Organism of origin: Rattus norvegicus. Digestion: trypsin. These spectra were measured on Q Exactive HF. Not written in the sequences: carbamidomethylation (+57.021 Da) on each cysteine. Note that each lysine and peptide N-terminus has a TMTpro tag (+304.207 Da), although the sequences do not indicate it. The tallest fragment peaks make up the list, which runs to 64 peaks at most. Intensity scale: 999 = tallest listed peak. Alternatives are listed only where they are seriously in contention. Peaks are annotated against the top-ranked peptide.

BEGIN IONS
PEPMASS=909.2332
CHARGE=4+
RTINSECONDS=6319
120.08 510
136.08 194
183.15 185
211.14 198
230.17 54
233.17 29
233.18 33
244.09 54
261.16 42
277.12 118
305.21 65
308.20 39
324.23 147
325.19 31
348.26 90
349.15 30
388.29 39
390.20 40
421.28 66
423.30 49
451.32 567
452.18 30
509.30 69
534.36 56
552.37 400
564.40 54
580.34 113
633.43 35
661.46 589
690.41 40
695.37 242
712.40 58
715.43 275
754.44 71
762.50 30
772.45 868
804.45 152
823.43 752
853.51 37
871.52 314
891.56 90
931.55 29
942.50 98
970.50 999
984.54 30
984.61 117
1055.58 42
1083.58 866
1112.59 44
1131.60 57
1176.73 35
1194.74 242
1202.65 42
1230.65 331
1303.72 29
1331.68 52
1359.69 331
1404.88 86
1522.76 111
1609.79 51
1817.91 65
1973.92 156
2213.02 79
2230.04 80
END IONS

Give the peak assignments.
Imm-F 120.08 | Imm-Y 136.08 | int PL-CO 183.15 | int PL 211.14 | int FL-CO 233.17 | int DQ 244.09 | int FL 261.16 | int FE 277.12 | cleaved tag 305.21 | int PLP 308.20 | int LPL 324.23 | int YGQ 349.15 | int LFE 390.20 | int PLPL 421.28 | int PLLV 423.30 | y1 451.32 | int YSSN 452.18 | b2 509.30 | int PLPLL 534.36 | y2 552.37 | b3 580.34 | int PLPLLV 633.43 | b4 695.37 | y3 715.43 | y4-H2O 754.44 | y4 772.45 | b5 823.43 | y5-H2O 853.51 | y5 871.52 | a6 942.50 | b6 970.50 | y6 984.61 | a7 1055.58 | b7 1083.58 | y8-H2O 1176.73 | y8 1194.74 | y19^2+ 1202.65 | b8 1230.65 | b9 1359.69 | y10 1404.88 | b10 1522.76 | b11 1609.79 | b14 1973.92 | b17-NH3 2213.02 | b17 2230.04

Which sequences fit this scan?
GFADQFLFEYSSNYGQAPLPLLVGYTK - almost certain

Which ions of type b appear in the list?
b2, b3, b4, b5, b6, b7, b8, b9, b10, b11, b14 and b17.

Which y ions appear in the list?
y1, y2, y3, y4, y5, y6, y8, y10 and y19.

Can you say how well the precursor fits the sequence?
The m/z calculates to 909.2336, so the error is -0.4 ppm.

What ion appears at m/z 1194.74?
What appears at m/z 1194.74 is y8, namely the last 8 residues (PLLVGYTK), charge 1+.